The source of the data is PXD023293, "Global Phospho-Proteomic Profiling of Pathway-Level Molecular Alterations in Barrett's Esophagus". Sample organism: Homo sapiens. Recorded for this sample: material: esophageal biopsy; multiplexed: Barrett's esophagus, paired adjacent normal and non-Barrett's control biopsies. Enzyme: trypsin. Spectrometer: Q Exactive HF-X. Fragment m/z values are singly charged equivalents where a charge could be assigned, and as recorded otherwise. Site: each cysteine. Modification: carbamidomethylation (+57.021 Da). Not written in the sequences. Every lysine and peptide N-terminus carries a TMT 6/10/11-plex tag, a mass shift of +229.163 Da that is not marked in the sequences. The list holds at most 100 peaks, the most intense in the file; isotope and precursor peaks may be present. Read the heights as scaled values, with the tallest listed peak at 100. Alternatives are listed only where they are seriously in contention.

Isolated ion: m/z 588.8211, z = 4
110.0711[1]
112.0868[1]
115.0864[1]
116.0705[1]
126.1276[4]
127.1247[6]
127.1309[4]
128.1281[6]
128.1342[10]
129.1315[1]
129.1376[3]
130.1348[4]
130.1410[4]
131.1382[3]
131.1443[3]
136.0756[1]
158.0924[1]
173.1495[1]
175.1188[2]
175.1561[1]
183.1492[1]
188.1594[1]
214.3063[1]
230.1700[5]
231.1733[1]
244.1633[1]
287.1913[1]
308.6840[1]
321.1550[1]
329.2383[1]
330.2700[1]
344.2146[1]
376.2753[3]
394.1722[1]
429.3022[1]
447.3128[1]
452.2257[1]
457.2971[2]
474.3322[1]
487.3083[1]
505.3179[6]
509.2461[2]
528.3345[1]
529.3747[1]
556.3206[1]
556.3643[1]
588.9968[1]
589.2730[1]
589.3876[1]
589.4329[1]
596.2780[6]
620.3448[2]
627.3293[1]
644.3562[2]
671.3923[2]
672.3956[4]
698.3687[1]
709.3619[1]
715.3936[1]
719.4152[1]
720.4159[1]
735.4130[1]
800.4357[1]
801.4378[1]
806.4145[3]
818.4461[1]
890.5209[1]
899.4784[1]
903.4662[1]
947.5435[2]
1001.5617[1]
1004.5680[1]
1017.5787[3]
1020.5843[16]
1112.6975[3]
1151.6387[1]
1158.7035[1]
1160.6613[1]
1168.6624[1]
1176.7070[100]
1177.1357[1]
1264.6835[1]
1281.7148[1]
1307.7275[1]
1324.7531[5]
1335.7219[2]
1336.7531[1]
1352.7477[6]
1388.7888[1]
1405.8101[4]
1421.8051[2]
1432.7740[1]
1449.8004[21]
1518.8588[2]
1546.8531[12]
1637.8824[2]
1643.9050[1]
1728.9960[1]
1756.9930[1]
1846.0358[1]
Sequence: REEAPSLRP(ox)APPPISGGGYR, very low, 30%; or REEAP(ox)SLRPAPPPISGGGYR, very low, 5%
Neutral mass: 2351.255 Da
Matched peaks for the first candidate: 1449.8004 [b11] | 1546.8531 [b12] | 128.1342 [reporter] | 596.2780 [y6] | 127.1247 [reporter] | 128.1281 [reporter] | 1352.7477 [b10] | 230.1700 [cleaved tag] | 1324.7531 [a10] | 130.1410 [reporter] | 130.1348 [reporter] | 126.1276 [reporter] | 127.1309 [reporter] | 129.1376 [reporter] | 131.1382 [reporter] | 806.4145 [y8] | 131.1443 [reporter] | 1335.7219 [b10-NH3] | 1421.8051 [a11] | 1518.8588 [a12] | 175.1188 [y1] | 644.3562 [b3] | 509.2461 [y5] | 1637.8824 [y16] | 709.3619 [y7] | 1151.6387 [b8-NH3] | 1643.9050 [b13] | 1264.6835 [b9-NH3] | 1168.6624 [b8] | 136.0756 [imm(Y)] | 231.1733 [cleaved tag 13C] | 903.4662 [y9] | 129.1315 [reporter] | 158.0924 [y1-NH3] | 715.3936 [b4] | 1728.9960 [a14] | 899.4784 [b6] | 698.3687 [b4-NH3] | 452.2257 [y4] | 112.0868 [imm(R-NH3)] | 627.3293 [b3-NH3] | 321.1550 [y2-NH3] | 1432.7740 [b11-NH3] | 1281.7148 [b9] | 1756.9930 [b14]